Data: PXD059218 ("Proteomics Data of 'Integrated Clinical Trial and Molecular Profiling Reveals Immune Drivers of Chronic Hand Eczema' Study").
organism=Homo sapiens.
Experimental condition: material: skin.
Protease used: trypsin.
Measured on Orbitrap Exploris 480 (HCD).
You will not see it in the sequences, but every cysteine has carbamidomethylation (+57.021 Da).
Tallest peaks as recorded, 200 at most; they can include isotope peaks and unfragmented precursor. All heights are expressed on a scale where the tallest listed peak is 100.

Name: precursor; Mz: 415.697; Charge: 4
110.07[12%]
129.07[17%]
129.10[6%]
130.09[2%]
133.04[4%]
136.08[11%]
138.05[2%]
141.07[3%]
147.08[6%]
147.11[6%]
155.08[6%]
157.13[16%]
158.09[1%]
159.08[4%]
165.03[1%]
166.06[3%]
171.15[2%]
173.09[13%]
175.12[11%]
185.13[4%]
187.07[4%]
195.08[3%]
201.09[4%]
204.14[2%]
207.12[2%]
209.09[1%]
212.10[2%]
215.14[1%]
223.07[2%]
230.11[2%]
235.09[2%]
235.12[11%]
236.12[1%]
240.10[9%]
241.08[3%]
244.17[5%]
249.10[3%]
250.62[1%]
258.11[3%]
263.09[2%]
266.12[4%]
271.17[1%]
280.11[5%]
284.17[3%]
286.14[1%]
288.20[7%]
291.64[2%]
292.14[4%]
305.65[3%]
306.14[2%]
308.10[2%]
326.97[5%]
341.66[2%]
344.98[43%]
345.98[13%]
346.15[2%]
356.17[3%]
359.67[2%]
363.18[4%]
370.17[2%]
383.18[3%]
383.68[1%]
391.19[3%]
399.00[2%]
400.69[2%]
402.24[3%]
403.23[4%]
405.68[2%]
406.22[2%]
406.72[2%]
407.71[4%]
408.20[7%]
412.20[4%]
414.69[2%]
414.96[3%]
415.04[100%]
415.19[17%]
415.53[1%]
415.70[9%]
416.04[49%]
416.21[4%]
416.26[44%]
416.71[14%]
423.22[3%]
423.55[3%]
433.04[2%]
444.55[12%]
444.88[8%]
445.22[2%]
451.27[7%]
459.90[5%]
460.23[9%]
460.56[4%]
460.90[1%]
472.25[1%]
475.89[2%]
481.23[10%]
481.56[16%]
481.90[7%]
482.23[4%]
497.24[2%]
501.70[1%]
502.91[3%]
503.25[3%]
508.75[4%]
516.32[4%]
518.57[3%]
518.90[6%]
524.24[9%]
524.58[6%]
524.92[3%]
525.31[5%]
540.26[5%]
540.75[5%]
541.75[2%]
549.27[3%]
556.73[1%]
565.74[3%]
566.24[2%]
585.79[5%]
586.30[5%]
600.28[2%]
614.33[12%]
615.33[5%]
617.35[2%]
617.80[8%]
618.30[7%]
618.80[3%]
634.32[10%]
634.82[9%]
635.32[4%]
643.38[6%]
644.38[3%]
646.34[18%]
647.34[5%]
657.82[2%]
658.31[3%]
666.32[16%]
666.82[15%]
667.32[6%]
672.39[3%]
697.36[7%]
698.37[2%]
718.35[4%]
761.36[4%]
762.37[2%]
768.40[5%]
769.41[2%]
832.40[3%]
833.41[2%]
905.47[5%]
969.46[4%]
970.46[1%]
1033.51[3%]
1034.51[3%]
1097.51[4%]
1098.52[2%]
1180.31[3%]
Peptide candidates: {"AEQPHQHAM[+15.9949]YYLR": "99%"}
Modifications: oxidation on M9
Elemental formula: C73H106N22O21S
Calculated mass: 1658.7624 Da
Cleavages seen: 11 of 12
Species: Homo sapiens
Measured neutral mass: 1658.759 Da
Order not shown by the fragments: A1-E2
Peak labels: 175.12: y1 +R | 288.20: y2 +L | 451.27: y3 +Y | 614.33: y4 +Y | 761.36: y5 +M[+15.9949] | 832.40: y6 +A | 969.46: y7 +H | 1097.51: y8 +Q | 549.27: y8++ | 617.80: y9++ +H | 412.20: y9+++ | 666.32: y10++ +P | 444.55: y10+++ | 201.09: b2 +AE | 158.09: y1-NH3 | 271.17: y2-NH3 | 697.36: y5-CH4SO | 768.40: y6-CH4SO | 408.20: y6-NH3++ | 905.47: y7-CH4SO | 1033.51: y8-CH4SO | 585.79: y9-CH4SO++ | 634.32: y10-CH4SO++ | 405.68: b7-H2O++ | 173.09: a2 | 363.18: int. QPH | 110.07: immonium H | 136.08: immonium Y | 444.88: y10+++ iso1 | 445.22: y10+++ iso2 | 586.30: y9-CH4SO++ iso1 | 615.33: y4 iso1 | 618.30: y9++ iso1 | 618.80: y9++ iso2 | 634.82: y10-CH4SO++ iso1 | 635.32: y10-CH4SO++ iso2 | 666.82: y10++ iso1 | 667.32: y10++ iso2 | 698.37: y5-CH4SO iso1 | 762.37: y5 iso1 | 769.41: y6-CH4SO iso1 | 833.41: y6 iso1 | 970.46: y7 iso1 | 1034.51: y8-CH4SO iso1 | 1098.52: y8 iso1